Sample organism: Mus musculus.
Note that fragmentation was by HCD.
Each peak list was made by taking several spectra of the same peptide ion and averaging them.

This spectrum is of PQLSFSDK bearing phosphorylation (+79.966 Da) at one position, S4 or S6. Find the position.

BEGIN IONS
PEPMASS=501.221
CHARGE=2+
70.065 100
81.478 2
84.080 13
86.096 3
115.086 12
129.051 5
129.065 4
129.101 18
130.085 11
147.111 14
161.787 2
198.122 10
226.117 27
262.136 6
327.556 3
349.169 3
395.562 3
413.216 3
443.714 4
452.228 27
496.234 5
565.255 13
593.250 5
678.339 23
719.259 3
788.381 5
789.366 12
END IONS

Localized to S4: PQLS(ph)FSDK. Take y3 at 349.169 and y4 at 496.234: this evidence fits S4 and not S6.

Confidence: secure
Annotation: imm(P) 70.065, imm(K-NH3) 84.080, imm(L/I) 86.096, y1-H2O 129.101, y1-NH3 130.085, y1 147.111, a2 198.122, b2 226.117, y2 262.136, y3 349.169, p-H3PO4 2+ 452.228, y4 496.234, y5-H3PO4 565.255, y6-H3PO4 678.339